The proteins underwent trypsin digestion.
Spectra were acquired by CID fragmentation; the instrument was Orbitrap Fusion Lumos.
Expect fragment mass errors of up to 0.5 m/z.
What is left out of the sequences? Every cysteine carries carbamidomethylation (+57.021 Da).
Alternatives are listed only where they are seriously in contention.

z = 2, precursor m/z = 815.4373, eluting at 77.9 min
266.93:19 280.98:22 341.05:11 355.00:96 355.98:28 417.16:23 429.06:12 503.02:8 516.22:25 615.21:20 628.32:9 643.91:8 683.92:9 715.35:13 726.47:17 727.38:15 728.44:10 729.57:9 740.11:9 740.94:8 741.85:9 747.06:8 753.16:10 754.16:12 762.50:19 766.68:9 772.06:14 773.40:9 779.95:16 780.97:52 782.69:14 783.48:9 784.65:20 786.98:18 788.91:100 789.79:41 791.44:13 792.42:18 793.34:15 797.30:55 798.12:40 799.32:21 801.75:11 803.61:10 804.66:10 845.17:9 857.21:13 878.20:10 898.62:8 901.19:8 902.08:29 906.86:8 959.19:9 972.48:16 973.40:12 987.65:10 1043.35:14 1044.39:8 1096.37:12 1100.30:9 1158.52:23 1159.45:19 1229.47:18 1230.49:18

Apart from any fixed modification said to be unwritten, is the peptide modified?
The answer is no.

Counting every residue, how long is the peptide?
15 residues.

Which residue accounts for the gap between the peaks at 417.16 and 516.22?
A gap of 99.06 fits valine (V), residue mass 99.07.

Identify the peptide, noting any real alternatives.
LSTVADADEIVVLER
Conf.: 99%

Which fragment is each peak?
| m/z | ion |
|---|---|
| 417.16 | y3 |
| 516.22 | y4 |
| 615.21 | y5 or y11(2+) |
| 715.35 | y13(2+) |
| 773.40 | b8 |
| 972.48 | y8 |
| 973.40 | y8 13C |
| 1043.35 | y9 |
| 1044.39 | y9 13C |
| 1096.37 | b11-H2O |
| 1158.52 | y10 |
| 1159.45 | y10 13C |
| 1229.47 | y11 |

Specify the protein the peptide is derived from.
Iron-sulfur clusters transporter ABCB7, mitochondrial (PIBRA_LOCUS2178, A0A9P0T0J0, Pieris brassicae), residues 668 to 682 (shared; other genes: 1).

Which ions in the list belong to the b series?
b8.

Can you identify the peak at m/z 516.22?
m/z 516.22 is y4: the last 4 residues (VLER), charge 1+.

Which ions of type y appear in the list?
y3, y4, y8, y9, y10, y11 and y13.